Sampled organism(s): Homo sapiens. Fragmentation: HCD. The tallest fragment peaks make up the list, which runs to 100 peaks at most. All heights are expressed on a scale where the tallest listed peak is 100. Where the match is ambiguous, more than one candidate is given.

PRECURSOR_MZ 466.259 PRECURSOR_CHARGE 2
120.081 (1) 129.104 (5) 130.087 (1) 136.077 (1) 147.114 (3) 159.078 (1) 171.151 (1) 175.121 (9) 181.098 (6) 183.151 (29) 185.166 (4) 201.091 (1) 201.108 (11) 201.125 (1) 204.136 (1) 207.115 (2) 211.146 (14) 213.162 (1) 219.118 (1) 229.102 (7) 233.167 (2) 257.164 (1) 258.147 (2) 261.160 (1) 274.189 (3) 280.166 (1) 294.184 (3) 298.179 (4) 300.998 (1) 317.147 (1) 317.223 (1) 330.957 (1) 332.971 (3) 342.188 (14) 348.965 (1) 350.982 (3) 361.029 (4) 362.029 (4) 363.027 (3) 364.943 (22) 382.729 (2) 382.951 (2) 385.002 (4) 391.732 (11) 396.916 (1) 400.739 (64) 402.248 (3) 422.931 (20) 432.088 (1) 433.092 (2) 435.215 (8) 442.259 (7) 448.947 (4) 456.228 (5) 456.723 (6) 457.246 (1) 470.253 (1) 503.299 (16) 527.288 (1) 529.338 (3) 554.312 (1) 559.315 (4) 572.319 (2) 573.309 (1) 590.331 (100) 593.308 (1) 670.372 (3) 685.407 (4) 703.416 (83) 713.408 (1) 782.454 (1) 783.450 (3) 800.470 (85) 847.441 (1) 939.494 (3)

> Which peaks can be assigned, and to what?
175.121 y1+ +R, 274.189 y2+ +V, 402.248 y3+ +Q, 503.299 y4+ +T, 590.331 y5+ +S, 703.416 y6+ +L, 800.470 y7+ +P, 400.739 y7++, 229.102 b2+ +MP, 342.188 b3+ +L, 257.164 y2-NH3+, 572.319 y5-H2O+, 573.309 y5-NH3+, 685.407 y6-H2O+, 782.454 y7-H2O+, 783.450 y7-NH3+, 391.732 y7-H2O++, 201.108 a2+, 183.151 PL-CO internal, 201.125 LS internal, 211.146 PL internal, 280.166 PLS-H2O internal, 298.179 PLS internal, 317.147 STQ internal, 527.288 PLSTQ internal

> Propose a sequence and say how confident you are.
MPLSTQVR
Confidence in the match: 0.99

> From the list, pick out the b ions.
b2 and b3.

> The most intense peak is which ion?
m/z 590.331 is due to y5+, that is, the last 5 residues (STQVR), charge 1+.

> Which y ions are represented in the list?
y1, y2, y3, y4, y5, y6 and y7.